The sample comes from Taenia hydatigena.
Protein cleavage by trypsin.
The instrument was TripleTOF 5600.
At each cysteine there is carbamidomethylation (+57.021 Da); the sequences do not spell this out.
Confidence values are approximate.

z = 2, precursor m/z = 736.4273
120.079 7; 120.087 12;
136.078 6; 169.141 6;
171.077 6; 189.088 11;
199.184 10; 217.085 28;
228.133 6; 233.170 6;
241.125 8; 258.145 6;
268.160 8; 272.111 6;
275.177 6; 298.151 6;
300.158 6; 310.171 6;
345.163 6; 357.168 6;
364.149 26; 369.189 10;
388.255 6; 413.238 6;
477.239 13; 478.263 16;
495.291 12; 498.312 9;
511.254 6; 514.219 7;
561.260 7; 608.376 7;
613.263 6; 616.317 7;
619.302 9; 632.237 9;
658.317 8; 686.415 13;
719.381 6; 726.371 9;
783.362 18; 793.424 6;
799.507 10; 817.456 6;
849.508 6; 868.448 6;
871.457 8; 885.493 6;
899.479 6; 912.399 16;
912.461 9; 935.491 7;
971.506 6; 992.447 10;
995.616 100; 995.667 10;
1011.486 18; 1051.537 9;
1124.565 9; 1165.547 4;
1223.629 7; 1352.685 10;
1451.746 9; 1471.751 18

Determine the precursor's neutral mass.
The expression (m/z − 1.00728) × 2 evaluates to 1470.840 Da.

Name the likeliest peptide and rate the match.
SEFLPVLANIIQK [99%]

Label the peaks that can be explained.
{"y3": 388.255, "y6": 686.415, "y7": 799.507, "y9": 995.616, "y9^2": 498.312, "b2": 217.085, "b3": 364.149, "b4": 477.239, "b9": 971.506, "y2-NH3": 258.145, "a2": 189.088, "int. PVLAN": 495.291, "int. PVLANI": 608.376, "Imm-F": 120.079}

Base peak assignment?
m/z 995.616 represents y9, namely the last 9 residues (PVLANIIQK), charge 1+.